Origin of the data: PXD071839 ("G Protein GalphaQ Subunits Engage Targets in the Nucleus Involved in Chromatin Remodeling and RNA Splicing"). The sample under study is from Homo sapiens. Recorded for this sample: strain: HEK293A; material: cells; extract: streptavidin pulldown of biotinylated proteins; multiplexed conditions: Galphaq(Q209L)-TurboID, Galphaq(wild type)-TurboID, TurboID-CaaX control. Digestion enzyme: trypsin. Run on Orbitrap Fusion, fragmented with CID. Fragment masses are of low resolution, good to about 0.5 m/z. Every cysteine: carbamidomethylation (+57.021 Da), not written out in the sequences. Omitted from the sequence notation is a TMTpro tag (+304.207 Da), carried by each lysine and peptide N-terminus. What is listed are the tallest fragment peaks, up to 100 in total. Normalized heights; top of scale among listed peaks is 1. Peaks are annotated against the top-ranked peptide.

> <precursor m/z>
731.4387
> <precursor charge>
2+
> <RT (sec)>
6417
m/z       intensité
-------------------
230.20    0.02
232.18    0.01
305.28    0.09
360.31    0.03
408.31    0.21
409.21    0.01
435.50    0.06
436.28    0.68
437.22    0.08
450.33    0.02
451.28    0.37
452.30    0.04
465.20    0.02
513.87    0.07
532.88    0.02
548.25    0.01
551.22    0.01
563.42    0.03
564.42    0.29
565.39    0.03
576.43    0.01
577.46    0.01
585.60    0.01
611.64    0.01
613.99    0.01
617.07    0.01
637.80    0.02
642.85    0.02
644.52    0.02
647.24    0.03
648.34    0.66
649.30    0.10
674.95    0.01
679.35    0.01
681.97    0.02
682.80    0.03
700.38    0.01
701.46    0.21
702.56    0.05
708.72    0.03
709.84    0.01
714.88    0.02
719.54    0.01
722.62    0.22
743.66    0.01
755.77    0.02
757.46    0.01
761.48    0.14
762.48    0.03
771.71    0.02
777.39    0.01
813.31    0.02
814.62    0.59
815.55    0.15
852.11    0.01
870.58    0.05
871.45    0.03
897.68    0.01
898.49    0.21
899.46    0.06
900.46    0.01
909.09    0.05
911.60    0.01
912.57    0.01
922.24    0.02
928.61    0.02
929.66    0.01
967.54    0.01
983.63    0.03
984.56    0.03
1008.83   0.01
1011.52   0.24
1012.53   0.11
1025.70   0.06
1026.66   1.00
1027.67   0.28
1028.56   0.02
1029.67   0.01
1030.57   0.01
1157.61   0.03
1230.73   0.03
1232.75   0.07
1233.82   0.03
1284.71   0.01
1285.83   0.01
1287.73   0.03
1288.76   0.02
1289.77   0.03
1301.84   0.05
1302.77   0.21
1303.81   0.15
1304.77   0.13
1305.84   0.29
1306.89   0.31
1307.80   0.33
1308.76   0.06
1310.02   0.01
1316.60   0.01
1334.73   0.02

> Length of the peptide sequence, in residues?
7 residues in total.

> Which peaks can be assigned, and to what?
408.31 = a1 | 436.28 = b1 | 437.22 = b1 M+1 | 451.28 = y1 | 452.30 = y1 M+1 | 513.87 = y6 2+ | 564.42 = y2 | 565.39 = y2 M+1 | 648.34 = b3 | 649.30 = b3 M+1 | 701.46 = y3 | 702.56 = y3 M+1 | 722.62 = p-H2O 2+ | 761.48 = b4 | 762.48 = b4 M+1 | 814.62 = y4 | 815.55 = y4 M+1 | 870.58 = a5 | 898.49 = b5 | 899.46 = b5 M+1 | 983.63 = a6 | 1011.52 = b6 | 1012.53 = b6 M+1 | 1026.66 = y6 | 1027.67 = y6 M+1

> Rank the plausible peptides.
MPDLHLK
Reliability: secure, 99%

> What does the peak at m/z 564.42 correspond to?
m/z 564.42 = y2; the last 2 residues (LK), charge 1+.

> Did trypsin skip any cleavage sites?
No.

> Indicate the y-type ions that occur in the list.
y1, y2, y3, y4 and y6.